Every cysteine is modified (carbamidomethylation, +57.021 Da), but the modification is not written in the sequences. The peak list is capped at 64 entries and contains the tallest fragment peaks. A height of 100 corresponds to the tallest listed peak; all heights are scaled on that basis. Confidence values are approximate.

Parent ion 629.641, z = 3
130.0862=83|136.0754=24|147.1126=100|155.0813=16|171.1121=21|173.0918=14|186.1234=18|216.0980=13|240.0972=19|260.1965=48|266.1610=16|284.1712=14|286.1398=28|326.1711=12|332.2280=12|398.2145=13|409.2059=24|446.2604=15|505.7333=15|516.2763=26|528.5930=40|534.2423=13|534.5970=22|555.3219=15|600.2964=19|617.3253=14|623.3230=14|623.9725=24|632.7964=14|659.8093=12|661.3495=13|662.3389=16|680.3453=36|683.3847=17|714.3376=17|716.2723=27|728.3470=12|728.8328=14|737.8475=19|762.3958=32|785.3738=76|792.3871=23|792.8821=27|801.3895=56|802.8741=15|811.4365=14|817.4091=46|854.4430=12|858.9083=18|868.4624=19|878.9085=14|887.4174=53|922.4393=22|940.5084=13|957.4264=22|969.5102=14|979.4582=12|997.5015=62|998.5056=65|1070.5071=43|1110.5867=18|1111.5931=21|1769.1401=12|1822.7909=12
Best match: IGDPLDRSTDHGPQNHK
Estimated probability: 0.99
PTMs: none; Monoisotopic mass: 1885.9031 Da; Explained intensity: 45%; Bonds covered: 10 of 16; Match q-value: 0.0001; Neutral mass: 1885.901 Da; Order taken from the database: P4-S8, T9-D10, P13-Q14
Fragment matches:
147.11	y1
284.17	y2
398.21	y3
623.32	y5
680.35	y6
817.41	y7
409.21	y7(2+)
801.39	y14(2+)
534.60	y14(3+)
858.91	y15(2+)
887.42	y16(2+)
171.11	b2
286.14	b3
854.44	b8
1070.51	b10
632.80	b12(2+)
130.09	y1-17
266.16	y2-18
792.39	y14-18(2+)
792.88	y14-17(2+)
878.91	y16-17(2+)
623.97	prec-17(3+)
155.08	int. GP
326.17	int. DPL

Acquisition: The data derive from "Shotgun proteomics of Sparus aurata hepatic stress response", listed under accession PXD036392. The sample was obtained from Sparus aurata. Liver proteins extracted in urea/thiourea/CHAPS, cleaned up, SP3 digestion with Trypsin/LysC; 500 ng peptides on nanoLC (50 cm C18 EASY-Spray) coupled to Q Exactive, positive-mode DDA top-10 HCD, label-free. Sample conditions: material: liver; trial: overcrowding; time: 54 days. Cleaved with trypsin. The peptides were measured on Q Exactive.